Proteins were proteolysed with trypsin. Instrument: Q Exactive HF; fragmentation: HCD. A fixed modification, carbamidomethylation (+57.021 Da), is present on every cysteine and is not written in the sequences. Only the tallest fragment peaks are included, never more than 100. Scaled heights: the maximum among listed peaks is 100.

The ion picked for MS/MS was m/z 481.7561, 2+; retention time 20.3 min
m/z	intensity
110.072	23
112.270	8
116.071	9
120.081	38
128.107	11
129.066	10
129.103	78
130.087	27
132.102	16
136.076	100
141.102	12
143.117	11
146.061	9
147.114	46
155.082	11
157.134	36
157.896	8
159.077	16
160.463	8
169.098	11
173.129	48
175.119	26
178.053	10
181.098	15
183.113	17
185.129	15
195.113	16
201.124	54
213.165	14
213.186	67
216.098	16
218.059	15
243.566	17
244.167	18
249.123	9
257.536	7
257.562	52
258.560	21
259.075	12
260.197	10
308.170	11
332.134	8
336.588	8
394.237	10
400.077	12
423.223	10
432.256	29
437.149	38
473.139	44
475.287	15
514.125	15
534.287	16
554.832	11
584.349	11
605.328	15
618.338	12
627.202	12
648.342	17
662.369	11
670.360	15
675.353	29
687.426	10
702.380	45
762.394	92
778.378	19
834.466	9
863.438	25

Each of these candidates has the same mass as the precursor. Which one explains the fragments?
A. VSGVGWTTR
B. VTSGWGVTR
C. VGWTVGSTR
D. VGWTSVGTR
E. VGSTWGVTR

B - VTSGWGVTR. Matched b and y ions stand at 2 for A, 7 for B, 2 for C, 3 for D and 4 for E.

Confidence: near certain
Fragment ions: 173.13 -> a_2 | 175.12 -> y_1 | 183.11 -> b_2-H2O | 201.12 -> b_2 | 423.22 -> y_8-H2O²⁺ | 432.26 -> y_4 | 618.34 -> y_5 | 675.35 -> y_6 | 762.39 -> y_7 | 863.44 -> y_8